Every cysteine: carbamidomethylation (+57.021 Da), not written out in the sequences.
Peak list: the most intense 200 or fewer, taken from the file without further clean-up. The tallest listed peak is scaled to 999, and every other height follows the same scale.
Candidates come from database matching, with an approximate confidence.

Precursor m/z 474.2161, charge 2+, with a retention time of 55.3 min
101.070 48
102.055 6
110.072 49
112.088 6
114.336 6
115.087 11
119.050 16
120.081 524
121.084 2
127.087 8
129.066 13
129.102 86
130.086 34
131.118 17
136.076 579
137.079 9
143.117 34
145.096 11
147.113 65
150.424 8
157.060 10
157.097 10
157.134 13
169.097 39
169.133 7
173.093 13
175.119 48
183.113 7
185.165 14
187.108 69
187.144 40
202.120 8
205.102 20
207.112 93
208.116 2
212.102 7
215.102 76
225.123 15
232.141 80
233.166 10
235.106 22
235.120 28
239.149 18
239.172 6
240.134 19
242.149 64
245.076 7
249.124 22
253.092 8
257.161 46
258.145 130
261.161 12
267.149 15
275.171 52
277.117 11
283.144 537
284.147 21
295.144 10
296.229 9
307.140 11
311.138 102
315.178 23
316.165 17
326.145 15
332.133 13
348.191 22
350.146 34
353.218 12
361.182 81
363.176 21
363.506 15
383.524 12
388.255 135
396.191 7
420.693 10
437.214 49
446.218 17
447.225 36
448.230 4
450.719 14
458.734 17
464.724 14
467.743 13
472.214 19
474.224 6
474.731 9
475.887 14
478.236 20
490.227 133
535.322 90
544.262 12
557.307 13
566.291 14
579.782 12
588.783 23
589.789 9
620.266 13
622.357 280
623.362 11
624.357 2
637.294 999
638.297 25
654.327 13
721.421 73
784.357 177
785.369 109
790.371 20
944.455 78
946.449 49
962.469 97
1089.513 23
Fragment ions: 175.119 = y1 | 232.141 = y2 | 361.182 = y3 | 490.227 = y4 | 637.294 = y5 | 784.357 = y6 | 311.138 = b2 | 472.214 = y4-H2O | 620.266 = y5-NH3 | 283.144 = a2 | 249.124 = int FE-CO | 267.149 = int FF-CO | 277.117 = int FE | 295.144 = int FF | 102.055 = immonium E | 112.088 = immonium R-NH3 | 120.081 = immonium F | 136.076 = immonium Y | 121.084 = immonium F isotope | 137.079 = immonium Y isotope | 284.147 = a2 isotope | 638.297 = y5 isotope
Ranking:
- YFFEEGR 0.99
Calculated mass: 946.4185 Da; Precursor mass error: -0.9 ppm; Bond coverage: 6 of 6; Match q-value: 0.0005; Precursor neutral mass: 946.418 Da
Likely interfering peptide: VDPHDKPSQTAVSFLQK, charge 4, m/z 475.00; its peaks: 147.113 = y1 | 215.102 = b2 | 275.171 = y2 | 388.255 = y3 | 535.322 = y4 | 622.357 = y5 | 721.421 = y6

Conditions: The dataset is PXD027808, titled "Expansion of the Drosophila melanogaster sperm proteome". Derived from Drosophila melanogaster. Sample conditions: strain: w1118; material: sperm from seminal vesicles; time: 7 days old; medium: cornmeal medium. The proteins underwent trypsin digestion. Data were collected on Q Exactive.